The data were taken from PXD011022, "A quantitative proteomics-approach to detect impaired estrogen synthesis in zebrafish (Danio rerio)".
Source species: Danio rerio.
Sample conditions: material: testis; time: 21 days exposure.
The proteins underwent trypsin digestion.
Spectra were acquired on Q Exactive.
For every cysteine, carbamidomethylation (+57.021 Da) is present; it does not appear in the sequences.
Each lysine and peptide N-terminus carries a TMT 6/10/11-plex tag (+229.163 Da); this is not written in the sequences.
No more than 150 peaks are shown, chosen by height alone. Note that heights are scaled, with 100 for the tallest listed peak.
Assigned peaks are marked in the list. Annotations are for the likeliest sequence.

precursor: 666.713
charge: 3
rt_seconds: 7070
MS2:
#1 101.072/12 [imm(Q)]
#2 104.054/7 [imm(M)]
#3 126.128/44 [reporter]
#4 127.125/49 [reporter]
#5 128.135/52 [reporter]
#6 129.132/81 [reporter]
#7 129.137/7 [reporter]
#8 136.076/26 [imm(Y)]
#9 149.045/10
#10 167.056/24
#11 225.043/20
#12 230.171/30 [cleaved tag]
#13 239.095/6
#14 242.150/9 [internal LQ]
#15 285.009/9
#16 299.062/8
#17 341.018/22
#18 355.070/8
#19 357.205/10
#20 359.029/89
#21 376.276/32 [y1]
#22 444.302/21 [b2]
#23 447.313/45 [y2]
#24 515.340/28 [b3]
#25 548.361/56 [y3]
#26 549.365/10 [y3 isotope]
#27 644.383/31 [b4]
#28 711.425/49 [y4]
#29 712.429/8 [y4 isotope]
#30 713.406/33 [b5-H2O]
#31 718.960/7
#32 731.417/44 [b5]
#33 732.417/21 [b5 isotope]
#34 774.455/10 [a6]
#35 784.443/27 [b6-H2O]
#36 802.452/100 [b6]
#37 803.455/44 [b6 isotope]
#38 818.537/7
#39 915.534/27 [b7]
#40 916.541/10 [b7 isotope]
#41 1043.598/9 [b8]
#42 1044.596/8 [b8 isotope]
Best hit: TLAESALQMLYTAK
Confidence: 99%
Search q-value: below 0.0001
Protein's organism: Danio rerio